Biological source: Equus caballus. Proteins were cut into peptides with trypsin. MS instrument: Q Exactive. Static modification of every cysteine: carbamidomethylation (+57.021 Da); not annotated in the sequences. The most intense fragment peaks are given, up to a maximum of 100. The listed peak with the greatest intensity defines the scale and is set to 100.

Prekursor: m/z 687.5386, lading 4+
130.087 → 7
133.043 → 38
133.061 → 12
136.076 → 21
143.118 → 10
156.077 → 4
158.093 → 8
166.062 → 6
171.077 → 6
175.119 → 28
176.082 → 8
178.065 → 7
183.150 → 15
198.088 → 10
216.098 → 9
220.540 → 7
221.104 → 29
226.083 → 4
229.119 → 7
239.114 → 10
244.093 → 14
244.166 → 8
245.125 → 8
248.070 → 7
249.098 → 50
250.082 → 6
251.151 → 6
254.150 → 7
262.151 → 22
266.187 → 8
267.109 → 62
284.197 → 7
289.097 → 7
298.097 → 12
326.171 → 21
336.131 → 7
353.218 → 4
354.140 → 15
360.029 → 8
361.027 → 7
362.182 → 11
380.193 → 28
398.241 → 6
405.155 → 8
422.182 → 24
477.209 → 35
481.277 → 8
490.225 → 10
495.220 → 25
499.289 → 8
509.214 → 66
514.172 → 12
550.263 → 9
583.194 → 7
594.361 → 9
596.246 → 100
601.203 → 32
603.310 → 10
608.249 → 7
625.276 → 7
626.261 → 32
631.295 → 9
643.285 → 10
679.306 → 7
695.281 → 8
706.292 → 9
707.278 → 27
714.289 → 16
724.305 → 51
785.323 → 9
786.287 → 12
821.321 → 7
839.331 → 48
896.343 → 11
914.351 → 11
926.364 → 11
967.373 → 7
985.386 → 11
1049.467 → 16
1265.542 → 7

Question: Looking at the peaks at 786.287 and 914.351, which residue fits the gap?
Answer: A difference of 128.064 is observed; it matches glutamine (Q), residue mass 128.059.

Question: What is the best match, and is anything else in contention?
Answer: {"EHLDMCQALSCHTDPLDQSSCSR": 0.99}

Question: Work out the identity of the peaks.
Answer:
ion	m/z
y_5	596.246
y_4	509.214
b_2	267.109
y_6	724.305
b_2-H2O	249.098
y_7	839.331
immonium C(cam)	133.043
b_4-H2O	477.209
b_5	626.261
b_3	380.193
y_1	175.119
y_6-NH3	707.278
b_4	495.220
y_3	422.182
y_2	262.151
int DPL	326.171
y_9	1049.467
y_6-NH3++	354.140
int DQ	244.093
int CH	298.097
int CHTD	514.172
b_6	786.287
b_8	985.386
b_7	914.351
b_7-H2O	896.343
b_3-H2O	362.182
int QS-H2O	198.088
a_2	239.114
y_6-H2O	706.292
int QS	216.098
y_2-NH3	245.125
y_1-NH3	158.093
y_3-NH3	405.155
b_5-H2O	608.249
int LD	229.119
int SC	248.070
b_8-H2O	967.373
y_7-H2O	821.321
int CQ	289.097
y_11	1265.542
int HL	251.151